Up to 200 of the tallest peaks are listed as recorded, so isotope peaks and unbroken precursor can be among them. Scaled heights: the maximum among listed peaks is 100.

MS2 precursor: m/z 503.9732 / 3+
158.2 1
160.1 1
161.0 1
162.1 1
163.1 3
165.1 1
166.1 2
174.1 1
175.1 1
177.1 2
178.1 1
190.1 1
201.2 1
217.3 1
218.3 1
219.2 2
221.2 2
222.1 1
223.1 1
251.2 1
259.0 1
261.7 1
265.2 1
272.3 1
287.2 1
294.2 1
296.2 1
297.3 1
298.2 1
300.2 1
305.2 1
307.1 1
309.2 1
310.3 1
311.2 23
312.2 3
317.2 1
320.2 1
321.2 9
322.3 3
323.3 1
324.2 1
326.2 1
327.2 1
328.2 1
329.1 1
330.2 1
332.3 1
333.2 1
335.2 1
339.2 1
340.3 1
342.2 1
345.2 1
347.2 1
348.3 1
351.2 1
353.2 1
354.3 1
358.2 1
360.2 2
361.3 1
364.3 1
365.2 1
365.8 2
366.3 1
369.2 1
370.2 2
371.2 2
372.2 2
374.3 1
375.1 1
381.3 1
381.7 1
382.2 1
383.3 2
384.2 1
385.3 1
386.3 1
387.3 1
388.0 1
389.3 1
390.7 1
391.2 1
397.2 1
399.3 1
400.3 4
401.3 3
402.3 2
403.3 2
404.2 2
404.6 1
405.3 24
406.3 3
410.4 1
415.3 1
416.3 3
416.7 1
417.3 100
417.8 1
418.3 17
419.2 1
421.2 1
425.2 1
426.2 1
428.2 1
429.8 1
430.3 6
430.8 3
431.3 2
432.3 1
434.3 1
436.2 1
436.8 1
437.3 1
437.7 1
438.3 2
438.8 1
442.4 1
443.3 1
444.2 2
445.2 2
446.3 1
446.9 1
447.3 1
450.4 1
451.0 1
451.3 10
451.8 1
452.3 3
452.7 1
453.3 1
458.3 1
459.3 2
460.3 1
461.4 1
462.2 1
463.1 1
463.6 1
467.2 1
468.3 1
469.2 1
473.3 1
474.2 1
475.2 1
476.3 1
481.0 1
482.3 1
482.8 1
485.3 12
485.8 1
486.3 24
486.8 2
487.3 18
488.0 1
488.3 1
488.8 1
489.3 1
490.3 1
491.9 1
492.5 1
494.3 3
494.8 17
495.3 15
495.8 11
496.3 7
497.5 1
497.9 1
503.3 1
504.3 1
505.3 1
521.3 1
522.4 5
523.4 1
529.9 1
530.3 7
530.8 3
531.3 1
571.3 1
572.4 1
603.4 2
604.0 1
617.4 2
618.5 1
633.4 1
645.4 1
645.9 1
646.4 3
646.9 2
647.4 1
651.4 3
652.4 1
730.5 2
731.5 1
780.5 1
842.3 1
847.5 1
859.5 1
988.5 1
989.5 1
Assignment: [+304.2054]-LAQLEEAK[+304.2054]
ID confidence: 90%
Other contenders: nothing close
PTMs: an iTRAQ 8-plex tag on the N-terminus and an iTRAQ 8-plex tag on K8
Chemical formula: C53[13C]14H116N16[15N]2O20
Mass error: -3.0 ppm
Cleavages seen: 3 of 7
Neutral mass: 1508.898 Da
Residues whose order the peaks leave open: L1-E5
Assigned peaks:
430.3  b5++
451.3  y1
494.8  b6++
522.4  y2
523.4  y2 isotope
530.3  b7++
651.4  y3
652.4  y3 isotope

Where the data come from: The sample was prepared from Homo sapiens. The sample: material: brain frontal lobe extract; clinical group: non-dementia postmortem; extract: streptavidin affinity capture eluate with biotinylated somatostatin peptide baits; mixed baits: SST28, SST14, SST14Δ7–10 control. Peptides were produced with trypsin as the protease. Fragmentation was carried out by CID, with Orbitrap Fusion ETD as the instrument. Fragment tolerance: 0.5 m/z.